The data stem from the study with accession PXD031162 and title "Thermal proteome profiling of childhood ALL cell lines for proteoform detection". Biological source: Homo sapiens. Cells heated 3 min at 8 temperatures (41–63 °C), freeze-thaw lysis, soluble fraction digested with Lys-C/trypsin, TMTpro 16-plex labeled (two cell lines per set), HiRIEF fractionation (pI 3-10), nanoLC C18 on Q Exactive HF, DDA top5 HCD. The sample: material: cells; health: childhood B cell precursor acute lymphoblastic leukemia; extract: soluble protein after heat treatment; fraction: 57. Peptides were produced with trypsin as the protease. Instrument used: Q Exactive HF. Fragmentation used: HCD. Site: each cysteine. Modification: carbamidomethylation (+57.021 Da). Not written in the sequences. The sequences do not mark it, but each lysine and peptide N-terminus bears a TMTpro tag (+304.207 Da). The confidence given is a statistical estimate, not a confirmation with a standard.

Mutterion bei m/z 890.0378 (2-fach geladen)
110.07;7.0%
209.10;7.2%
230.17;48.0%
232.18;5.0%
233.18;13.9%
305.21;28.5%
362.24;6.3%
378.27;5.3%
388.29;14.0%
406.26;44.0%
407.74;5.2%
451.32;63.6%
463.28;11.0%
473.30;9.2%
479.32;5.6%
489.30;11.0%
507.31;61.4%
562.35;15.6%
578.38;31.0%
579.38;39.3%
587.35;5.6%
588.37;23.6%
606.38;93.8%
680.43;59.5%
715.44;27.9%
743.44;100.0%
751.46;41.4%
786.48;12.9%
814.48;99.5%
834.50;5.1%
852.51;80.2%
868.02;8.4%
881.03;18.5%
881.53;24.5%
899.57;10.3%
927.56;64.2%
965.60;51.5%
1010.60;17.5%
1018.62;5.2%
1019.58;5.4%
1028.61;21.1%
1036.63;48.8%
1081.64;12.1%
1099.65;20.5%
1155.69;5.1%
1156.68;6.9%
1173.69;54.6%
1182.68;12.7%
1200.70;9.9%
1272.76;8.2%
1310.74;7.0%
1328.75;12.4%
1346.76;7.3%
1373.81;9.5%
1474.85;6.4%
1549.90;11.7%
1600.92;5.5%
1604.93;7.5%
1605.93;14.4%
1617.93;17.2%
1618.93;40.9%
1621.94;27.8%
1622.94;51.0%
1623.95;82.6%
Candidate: TTVHAITATQK - confident
Modified residues: only the fixed ones | Molecular formula: C66[13C]14H137N17[15N]4O23 | Mass error: +3.5 ppm | Cleavages seen: 10 of 10 | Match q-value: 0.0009 | Neutral mass: 1778.061 Da | Termini: one end was not made by the enzyme
Peaks accounted for:
imm H: 110.07
int(HA): 209.10
whole tag: 305.21
a1: 378.27
b1: 406.26
b5^2: 407.74
y1: 451.32
a2: 479.32
b2-H2O: 489.30
b2: 507.31
y2-NH3: 562.35
a3: 578.38
y2: 579.38
y8^2: 587.35
b3-H2O: 588.37
b3: 606.38
y3: 680.43
a4: 715.44
b4: 743.44
y4: 751.46
a5: 786.48
b5: 814.48
y5-H2O: 834.50
y5: 852.51
parent-H2O^2: 881.03
parent-NH3^2: 881.53
a6: 899.57
b6: 927.56
y6: 965.60
b7-H2O: 1010.60
y7-H2O: 1018.62
b7: 1028.61
y7: 1036.63
b8-H2O: 1081.64
b8: 1099.65
y8-H2O: 1155.69
y8: 1173.69
b9-H2O: 1182.68
b9: 1200.70
y9: 1272.76
b10-H2O: 1310.74
b10: 1328.75
y10: 1373.81